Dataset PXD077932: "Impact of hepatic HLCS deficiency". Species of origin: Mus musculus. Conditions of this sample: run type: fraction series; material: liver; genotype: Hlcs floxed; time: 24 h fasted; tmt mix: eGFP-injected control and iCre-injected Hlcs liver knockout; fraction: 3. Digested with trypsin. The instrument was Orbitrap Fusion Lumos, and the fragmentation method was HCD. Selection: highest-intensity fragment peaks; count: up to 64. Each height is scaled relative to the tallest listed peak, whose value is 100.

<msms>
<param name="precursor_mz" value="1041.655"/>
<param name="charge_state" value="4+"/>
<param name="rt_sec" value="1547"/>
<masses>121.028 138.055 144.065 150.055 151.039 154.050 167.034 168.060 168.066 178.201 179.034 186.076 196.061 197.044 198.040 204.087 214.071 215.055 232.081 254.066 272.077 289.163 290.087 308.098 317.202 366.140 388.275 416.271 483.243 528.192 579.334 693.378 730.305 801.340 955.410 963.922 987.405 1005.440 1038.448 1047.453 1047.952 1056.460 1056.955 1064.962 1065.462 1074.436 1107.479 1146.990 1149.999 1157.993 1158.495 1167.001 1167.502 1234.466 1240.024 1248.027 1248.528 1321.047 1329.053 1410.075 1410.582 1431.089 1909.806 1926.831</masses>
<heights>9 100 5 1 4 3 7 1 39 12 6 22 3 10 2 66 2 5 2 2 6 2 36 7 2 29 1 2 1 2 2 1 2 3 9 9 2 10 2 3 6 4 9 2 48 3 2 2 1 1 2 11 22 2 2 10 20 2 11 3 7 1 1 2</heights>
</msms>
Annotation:
mz,ion
138.055,HexNAc fragment oxonium
144.065,HexNAc fragment oxonium
168.066,HexNAc-2H2O oxonium
186.076,HexNAc-H2O oxonium
204.087,HexNAc oxonium
289.163,y2
290.087,NeuGc-H2O oxonium
308.098,NeuGc oxonium
317.202,b1
366.140,HexHexNAc oxonium
388.275,a2
416.271,b2
483.243,y4
528.192,Hex2HexNAc oxonium
579.334,b3
693.378,b4
730.305,y6
801.340,y7
963.922,Y0^2+
987.405,y9
1065.462,Y1^2+
1074.436,y10
1167.001,Y2^2+
1167.502,Y2^2+ isotope
1234.466,y11
1248.027,Y3^2+
1248.528,Y3^2+ isotope
1329.053,Y4^2+
1410.075,Y5^2+
1410.582,Y5^2+ isotope
1926.831,Y0
Suggested sequence: (+229.16)-SVYN(+2236.76)C(+57.02)SGEAC(+57.02)SGHNR
Confidence: good, 90%
Theoretical neutral mass: 4162.5934 Da | Share of listed intensity explained: 78% | Cleavages seen: 10 of 14 | From protein: Alpha-N-acetylglucosaminidase (Naglu, O88325) | Position in protein: 498-512 | Order not fixed by the main ion series: G7-E8, C10-S11, G12-H13, N14-R15